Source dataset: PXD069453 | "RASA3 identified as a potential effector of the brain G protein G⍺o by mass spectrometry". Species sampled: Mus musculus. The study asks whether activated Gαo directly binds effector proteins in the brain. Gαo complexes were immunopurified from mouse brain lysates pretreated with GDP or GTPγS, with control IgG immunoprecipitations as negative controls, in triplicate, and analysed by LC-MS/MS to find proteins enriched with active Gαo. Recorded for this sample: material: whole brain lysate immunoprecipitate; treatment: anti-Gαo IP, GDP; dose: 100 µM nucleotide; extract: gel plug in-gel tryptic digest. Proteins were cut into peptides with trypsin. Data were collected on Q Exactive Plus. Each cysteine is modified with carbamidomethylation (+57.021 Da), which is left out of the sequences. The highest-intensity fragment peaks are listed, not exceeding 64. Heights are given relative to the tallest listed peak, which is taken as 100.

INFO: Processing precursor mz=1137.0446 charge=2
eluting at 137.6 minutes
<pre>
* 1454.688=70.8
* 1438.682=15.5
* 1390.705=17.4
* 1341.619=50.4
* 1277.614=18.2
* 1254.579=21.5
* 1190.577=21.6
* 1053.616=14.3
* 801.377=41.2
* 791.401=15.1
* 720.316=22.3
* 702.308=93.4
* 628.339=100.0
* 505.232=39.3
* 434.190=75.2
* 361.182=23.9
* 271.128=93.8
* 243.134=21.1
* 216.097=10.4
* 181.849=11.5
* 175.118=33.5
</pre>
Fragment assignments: {"y1": 175.12, "y3": 361.18, "y6": 628.34, "y7": 791.40, "y12": 1254.58, "y14": 1454.69, "b2": 271.13, "b3": 434.19, "b4": 505.23, "b6": 720.32, "y12-CH4SO": 1190.58, "y13-CH4SO": 1277.61, "b6-H2O": 702.31, "b7-H2O": 801.38, "a2": 243.13, "int(NT)": 216.10}
Ranked matches:
  [+42.0106]-DLYANTVLSGGTTM[+15.9949]YPGIADR: 0.45
  [+42.0106]-DLYANTVLSGGTTM[+15.9949]YPGLADR: 0.45
Observed mass: 2272.075 Da